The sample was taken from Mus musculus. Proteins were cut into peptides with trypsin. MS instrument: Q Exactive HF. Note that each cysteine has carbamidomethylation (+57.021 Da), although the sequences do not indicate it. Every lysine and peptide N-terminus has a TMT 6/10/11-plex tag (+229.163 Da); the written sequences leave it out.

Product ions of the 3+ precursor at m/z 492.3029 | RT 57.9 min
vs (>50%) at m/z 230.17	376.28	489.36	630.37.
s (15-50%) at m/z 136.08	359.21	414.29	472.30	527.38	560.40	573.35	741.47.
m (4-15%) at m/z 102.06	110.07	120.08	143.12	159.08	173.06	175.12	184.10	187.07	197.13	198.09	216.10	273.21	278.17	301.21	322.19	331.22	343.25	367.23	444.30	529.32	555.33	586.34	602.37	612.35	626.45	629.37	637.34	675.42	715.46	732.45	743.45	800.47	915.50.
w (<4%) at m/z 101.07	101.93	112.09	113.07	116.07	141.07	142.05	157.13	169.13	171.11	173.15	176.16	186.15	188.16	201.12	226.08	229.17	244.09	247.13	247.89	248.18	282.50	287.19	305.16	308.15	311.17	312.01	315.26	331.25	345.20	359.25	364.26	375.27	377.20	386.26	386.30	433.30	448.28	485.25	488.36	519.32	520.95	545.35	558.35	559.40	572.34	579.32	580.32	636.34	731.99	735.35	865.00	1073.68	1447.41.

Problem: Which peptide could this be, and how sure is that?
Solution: ELTGLGN(+0.98)ALK
Confidence: 0.99

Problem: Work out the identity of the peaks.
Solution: imm E 102.06, int(TG-H2O) 141.07, int(GL-CO) 143.12, int(TG) 159.08, int(GL) 171.11, int(GN(+0.98)) 173.06, int(N(+0.98)A) 187.07, whole tag 230.17, int(GN(+0.98)A) 244.09, a1 331.22, b1 359.21, y1-NH3 359.25, y1 376.28, a2 444.30, b2 472.30, y2 489.36, a3 545.35, b3-H2O 555.33, y3 560.40, b3 573.35, a4 602.37, b4-H2O 612.35, b4 630.37, y4 675.42, a5 715.46, y5 732.45, b5 743.45, b6 800.47, b7 915.50

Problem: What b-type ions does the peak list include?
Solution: b1, b2, b3, b4, b5, b6 and b7.